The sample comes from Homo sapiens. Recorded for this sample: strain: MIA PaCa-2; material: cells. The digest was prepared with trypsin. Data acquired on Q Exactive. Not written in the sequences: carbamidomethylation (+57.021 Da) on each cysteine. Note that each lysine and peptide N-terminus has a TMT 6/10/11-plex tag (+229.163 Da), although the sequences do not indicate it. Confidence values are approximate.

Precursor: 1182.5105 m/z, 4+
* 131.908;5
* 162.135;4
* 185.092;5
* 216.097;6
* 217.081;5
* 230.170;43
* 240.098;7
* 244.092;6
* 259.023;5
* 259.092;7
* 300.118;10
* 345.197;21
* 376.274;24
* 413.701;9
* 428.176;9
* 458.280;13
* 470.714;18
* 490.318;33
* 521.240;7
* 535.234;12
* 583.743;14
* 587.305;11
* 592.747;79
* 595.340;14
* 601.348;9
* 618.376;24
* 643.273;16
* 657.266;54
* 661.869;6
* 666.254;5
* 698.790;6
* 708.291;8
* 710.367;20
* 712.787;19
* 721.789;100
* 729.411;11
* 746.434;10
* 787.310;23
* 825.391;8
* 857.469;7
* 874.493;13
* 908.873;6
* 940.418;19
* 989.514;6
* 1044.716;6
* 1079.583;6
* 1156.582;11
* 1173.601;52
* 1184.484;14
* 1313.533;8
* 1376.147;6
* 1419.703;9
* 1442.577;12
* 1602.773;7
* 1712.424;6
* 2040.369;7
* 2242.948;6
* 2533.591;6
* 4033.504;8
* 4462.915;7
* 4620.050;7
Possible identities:
1. DLHDDDEDEEMLETADGESMNTEESNQGSTPSDQQQNK	fairly confident
Modified residues: only the fixed ones | Elemental formula: C181[13C]8H294N50[15N]2O85S2 | Theoretical neutral mass: 4725.9932 Da | Error: +4.2 ppm | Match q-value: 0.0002 | Measured neutral mass: 4726.013 Da | Residues the ladder does not order: L12-T30, P31-S32
Labelled peaks:
* 721.789 = b10^2
* 592.747 = b8^2
* 657.266 = b9^2
* 1173.601 = y8
* 230.170 = intact tag
* 490.318 = y2
* 618.376 = y3
* 376.274 = y1
* 787.310 = b11^2
* 345.197 = b1
* 710.367 = b4
* 712.787 = b10-H2O^2
* 940.418 = b6
* 470.714 = b6^2
* 583.743 = b8-H2O^2
* 1184.484 = b8
* 595.340 = b3
* 458.280 = b2
* 874.493 = y5
* 535.234 = b7^2
* 1442.577 = b10
* 729.411 = y4-NH3
* 1156.582 = y8-NH3
* 587.305 = y8^2
* 746.434 = y4
* 300.118 = PSD internal
* 428.176 = PSDQ internal
* 601.348 = y3-NH3
* 1313.533 = b9
* 825.391 = b5
* 857.469 = y5-NH3
* 259.092 = EE internal
* 989.514 = y6
* 244.092 = DQ internal
* 216.097 = NT internal
* 217.081 = ES internal
* 185.092 = PS internal